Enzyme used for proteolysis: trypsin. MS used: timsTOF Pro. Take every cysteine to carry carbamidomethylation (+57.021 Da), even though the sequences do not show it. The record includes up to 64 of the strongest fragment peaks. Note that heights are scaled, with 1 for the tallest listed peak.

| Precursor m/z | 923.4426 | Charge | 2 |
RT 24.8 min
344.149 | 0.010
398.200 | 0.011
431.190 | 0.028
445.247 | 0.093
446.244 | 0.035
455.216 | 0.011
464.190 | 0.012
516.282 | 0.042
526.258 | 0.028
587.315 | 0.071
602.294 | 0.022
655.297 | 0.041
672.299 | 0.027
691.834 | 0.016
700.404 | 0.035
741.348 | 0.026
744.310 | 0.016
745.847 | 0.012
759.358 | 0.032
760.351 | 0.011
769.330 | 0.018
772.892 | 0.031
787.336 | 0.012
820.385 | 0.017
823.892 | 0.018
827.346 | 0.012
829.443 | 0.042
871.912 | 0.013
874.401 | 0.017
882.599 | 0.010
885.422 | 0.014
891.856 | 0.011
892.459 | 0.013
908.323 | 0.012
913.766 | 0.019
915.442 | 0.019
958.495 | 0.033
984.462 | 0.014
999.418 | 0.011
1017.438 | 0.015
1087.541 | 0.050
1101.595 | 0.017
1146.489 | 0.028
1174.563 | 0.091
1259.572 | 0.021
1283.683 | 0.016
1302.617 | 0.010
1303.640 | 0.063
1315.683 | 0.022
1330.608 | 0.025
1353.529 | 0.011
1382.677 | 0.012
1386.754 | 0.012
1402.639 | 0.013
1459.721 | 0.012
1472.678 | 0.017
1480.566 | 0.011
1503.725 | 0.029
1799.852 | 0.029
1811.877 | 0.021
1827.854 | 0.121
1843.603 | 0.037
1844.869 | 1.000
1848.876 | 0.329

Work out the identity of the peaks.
[(445.25, "y4"), (516.28, "y5"), (587.32, "y6"), (700.40, "y7"), (829.44, "y8"), (958.50, "y9"), (1087.54, "y10"), (1174.56, "y11"), (1302.62, "y12"), (344.15, "b4"), (431.19, "b5"), (759.36, "b8"), (1017.44, "b10"), (1146.49, "b11"), (1259.57, "b12"), (1330.61, "b13"), (1472.68, "b15"), (526.26, "b6-H2O"), (655.30, "b7-NH3"), (741.35, "b8-H2O"), (999.42, "b10-H2O")]

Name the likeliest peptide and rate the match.
SANASLQSEEELAAAAQR, 0.99

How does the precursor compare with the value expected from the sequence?
The calculated value is m/z 923.4505, and the resulting error is -8.5 ppm.

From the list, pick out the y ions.
y4, y5, y6, y7, y8, y9, y10, y11 and y12.

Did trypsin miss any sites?
Count: 0.